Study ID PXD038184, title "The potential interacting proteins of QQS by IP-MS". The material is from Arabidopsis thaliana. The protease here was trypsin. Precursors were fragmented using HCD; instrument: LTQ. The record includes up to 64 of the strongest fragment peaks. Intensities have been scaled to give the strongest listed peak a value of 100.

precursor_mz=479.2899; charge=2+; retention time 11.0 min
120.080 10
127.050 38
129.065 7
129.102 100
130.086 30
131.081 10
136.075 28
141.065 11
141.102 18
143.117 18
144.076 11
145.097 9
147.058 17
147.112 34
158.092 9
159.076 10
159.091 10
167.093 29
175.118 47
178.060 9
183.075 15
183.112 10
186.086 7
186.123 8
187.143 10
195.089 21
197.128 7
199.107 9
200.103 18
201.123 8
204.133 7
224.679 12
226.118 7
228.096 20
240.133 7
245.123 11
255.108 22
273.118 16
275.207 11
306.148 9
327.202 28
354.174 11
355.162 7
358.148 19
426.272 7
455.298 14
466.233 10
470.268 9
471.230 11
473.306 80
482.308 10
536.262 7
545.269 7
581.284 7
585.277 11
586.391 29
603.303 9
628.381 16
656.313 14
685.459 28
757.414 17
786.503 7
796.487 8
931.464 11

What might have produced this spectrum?
[+57.0215]-NTVIPTKK (probable)

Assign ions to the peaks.
147.11 = y1+, 275.21 = y2+, 473.31 = y4+, 586.39 = y5+, 685.46 = y6+, 786.50 = y7+, 273.12 = b2+, 129.10 = y1-H2O+, 130.09 = y1-NH3+, 455.30 = y4-H2O+, 255.11 = b2-H2O+, 354.17 = b3-H2O+, 355.16 = b3-NH3+, 144.08 = a1+, 245.12 = a2+, 327.20 = int PTK

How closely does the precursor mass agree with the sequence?
Taking 479.2900 as the calculated m/z, the error equals -0.2 ppm.

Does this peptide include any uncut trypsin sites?
No cut occurred after K7, so the count is 1.

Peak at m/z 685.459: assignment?
For m/z 685.459, the assignment is y6+: the last 6 residues (VIPTKK), charge 1+.